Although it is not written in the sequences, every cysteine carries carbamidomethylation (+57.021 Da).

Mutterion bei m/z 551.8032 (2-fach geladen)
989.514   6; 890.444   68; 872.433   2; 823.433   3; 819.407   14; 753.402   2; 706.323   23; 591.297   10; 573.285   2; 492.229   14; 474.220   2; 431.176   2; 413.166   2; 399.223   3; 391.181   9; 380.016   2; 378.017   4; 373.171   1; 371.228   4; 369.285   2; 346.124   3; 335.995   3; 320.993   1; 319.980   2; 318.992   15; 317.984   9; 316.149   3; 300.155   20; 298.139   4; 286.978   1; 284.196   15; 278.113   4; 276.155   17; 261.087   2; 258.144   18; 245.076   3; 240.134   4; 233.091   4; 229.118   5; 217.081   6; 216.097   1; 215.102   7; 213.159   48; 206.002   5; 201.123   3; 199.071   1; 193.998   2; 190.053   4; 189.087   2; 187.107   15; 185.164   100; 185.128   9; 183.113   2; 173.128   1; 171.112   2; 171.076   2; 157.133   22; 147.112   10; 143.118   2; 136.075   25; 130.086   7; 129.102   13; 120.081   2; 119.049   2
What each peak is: 147.112 y1+ +K; 276.155 y2+ +E; 391.181 y3+ +D; 492.229 y4+ +T; 591.297 y5+ +V; 706.323 y6+ +D; 819.407 y7+ +I; 890.444 y8+ +A; 989.514 y9+ +V; 213.159 b2+ +LV; 284.196 b3+ +A; 129.102 y1-H2O+; 130.086 y1-NH3+; 258.144 y2-H2O+; 373.171 y3-H2O+; 474.220 y4-H2O+; 573.285 y5-H2O+; 872.433 y8-H2O+; 185.164 a2+; 143.118 VA-CO internal; 157.133 AI-CO internal; 171.112 VA internal; 173.128 VT-CO internal; 183.113 VT-H2O internal; 185.128 AI internal; 187.107 DV-CO internal; 189.087 TD-CO internal; 199.071 TD-H2O internal; 201.123 VT internal; 215.102 DV internal; 217.081 TD internal; 229.118 ID internal; 245.076 DE internal; 298.139 DVT-H2O internal; 300.155 AID internal; 316.149 DVT internal; 346.124 TDE internal; 399.223 VAID internal; 431.176 DVTD internal
ID: LVAIDVTDEK, very strong
Modifications: none | Calculated mass: 1101.5918 Da | Cleavages seen: 9 of 9 | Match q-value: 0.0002 | From protein: inorganic diphosphatase (bma-pyp-1, A0A0H5S079) | Protein's organism: Brugia malayi | Order not fixed by the main ion series: none

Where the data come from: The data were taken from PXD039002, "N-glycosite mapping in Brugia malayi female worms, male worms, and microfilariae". The sample was prepared from Brugia malayi. Sample conditions: material: whole worms; time: adult female; treatment: PNGase F deglycosylation in 18O water; extract: total tryptic peptides (no enrichment). Enzymatic digestion was performed using trypsin. Acquired on Q Exactive with HCD.